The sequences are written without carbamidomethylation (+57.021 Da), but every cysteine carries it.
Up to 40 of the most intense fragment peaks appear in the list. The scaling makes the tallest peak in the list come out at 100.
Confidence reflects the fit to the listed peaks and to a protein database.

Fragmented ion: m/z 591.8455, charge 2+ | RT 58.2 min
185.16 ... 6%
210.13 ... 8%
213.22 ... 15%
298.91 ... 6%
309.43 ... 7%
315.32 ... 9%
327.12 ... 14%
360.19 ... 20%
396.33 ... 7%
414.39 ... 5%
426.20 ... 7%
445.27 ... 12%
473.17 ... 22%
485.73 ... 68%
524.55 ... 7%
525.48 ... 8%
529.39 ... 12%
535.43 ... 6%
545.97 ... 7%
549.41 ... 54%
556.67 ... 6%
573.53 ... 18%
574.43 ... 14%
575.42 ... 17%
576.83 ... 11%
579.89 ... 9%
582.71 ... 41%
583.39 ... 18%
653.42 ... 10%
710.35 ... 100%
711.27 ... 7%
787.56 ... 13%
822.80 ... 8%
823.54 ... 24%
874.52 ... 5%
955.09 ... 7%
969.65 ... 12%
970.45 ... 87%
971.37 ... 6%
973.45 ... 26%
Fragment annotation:
y2 +GK(+6): 210.13
y3 +V: 309.43
y4 +S: 396.33
y6 +EQ: 653.42
y6 2+: 327.12
y7 +G: 710.35
y8 +L: 823.54
y9 +F: 970.45
y9 2+: 485.73
y10 2+ +V: 535.43
b2 +LV: 213.22
b3 +F: 360.19
b4 +L: 473.17
b7 +GEQ: 787.56
b8 +S: 874.52
b9 +V: 973.45
a2: 185.16
a4: 445.27
prec-H2O 2+: 582.71
y7 isotope: 711.27
y9 isotope: 971.37
First choice: LVFLGEQSVGK(+6)
Confidence: 99%
Modified residues: a heavy SILAC label on K11; Error: +1.1 ppm; Matched intensity: 68%; Bond coverage: 8 of 10; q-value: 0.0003; Stretches of unproven order: E6-Q7, G10-K11

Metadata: Origin (species): Mus musculus. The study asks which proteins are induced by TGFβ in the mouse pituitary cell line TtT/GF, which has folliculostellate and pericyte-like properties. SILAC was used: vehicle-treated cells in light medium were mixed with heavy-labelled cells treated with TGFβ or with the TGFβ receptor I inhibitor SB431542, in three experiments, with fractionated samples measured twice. Recorded for this sample: strain: TtT/GF; material: cultured cells; silac mix: vehicle (light) and TGFβ (heavy); fraction: fraction 12. Protease: trypsin. Recorded on LTQ Orbitrap. Expect fragment mass errors of up to 0.5 m/z.